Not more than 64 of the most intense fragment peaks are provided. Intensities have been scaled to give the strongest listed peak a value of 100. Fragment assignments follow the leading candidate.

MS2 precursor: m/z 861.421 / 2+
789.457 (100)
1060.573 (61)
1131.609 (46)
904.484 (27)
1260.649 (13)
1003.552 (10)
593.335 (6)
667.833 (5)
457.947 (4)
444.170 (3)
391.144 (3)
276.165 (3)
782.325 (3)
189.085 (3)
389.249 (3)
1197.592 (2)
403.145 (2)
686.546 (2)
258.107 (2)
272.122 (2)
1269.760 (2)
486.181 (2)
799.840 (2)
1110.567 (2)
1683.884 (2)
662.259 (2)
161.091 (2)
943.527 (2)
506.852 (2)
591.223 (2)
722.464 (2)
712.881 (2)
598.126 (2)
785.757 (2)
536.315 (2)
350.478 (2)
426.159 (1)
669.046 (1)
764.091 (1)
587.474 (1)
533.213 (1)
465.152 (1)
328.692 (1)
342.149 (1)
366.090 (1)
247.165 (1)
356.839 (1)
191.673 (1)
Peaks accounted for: 276.165 [y2], 389.249 [y3], 536.315 [y4], 593.335 [y5], 789.457 [y7], 904.484 [y8], 1003.552 [y9], 1060.573 [y10], 1131.609 [y11], 1260.649 [y12], 189.085 [b2], 391.144 [b4], 591.223 [b6], 662.259 [b7], 258.107 [b3-H2O], 444.170 [b5-H2O], 161.091 [a2], 272.122 [int AEA], 403.145 [int SDAE]
Best hit: STSDAEAGVDPVGFLTR
Chance of being right: 0.99
Mods: none
Molecular formula: C73H116N20O28
Share of listed intensity explained: 85%
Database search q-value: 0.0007
Observed mass: 1720.827 Da
Order taken from the database: S1-T2, S3-D4, P11-V12, T16-R17

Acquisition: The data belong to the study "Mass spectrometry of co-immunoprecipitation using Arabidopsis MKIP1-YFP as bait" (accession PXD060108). Sample: Arabidopsis thaliana. The sample: strain: Col-0; extract: anti-YFP co-immunoprecipitate. Protease for the digest: trypsin. Instrument | Q Exactive. The software merged each recognised isotope cluster into one peak at charge 1.